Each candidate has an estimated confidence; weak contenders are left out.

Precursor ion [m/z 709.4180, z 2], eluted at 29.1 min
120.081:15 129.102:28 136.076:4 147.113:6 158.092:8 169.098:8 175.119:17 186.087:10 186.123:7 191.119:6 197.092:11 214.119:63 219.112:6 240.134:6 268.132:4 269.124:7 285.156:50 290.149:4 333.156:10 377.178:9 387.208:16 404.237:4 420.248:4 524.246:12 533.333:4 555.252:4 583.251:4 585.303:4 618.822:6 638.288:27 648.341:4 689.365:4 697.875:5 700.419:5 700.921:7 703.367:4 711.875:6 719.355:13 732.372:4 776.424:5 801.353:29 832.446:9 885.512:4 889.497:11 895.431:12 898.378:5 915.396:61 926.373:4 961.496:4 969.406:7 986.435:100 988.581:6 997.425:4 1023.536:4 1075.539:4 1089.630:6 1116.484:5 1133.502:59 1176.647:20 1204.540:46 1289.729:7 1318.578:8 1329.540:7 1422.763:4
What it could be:
  KLSTVLQDITTAK, 90%
Modifications: none | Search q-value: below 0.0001 | Source protein: Phosphoribosyltransferase (Celly_0403, F0RIB2) | Position in protein: 47-59 | Species: Cellulophaga lytica | Stretches of unproven order: Q7-D8, T10-A12
Ions assigned: y1 at 147.113 | y4 at 420.248 | y5 at 533.333 | y7 at 776.424 | y8 at 889.497 | y9 at 988.581 | y10 at 1089.630 | y11 at 1176.647 | y12 at 1289.729 | b8 at 885.512 | y1-H2O at 129.102 | parent-H2O++ at 700.419 | parent-NH3++ at 700.921
Likely co-fragmented peptide: VNAFANYNFSDR (2+, m/z 709.33): y1 at 175.119 | b2 at 214.119 | b3 at 285.156 | y2 at 290.149 | y3 at 377.178 | y4 at 524.246 | y6 at 801.353 | y7 at 915.396 | y8 at 986.435 | y9 at 1133.502 | y10 at 1204.540

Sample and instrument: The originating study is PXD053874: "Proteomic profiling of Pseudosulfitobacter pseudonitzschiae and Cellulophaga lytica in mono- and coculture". Species in the dataset: Cellulophaga lytica and Pseudosulfitobacter pseudonitzschiae. Sample conditions: material: cells from agar colonies; medium: RMAR agar (1.2% agar). The digest was prepared with trypsin. Fragmentation by HCD; spectra measured on Orbitrap Exploris 480.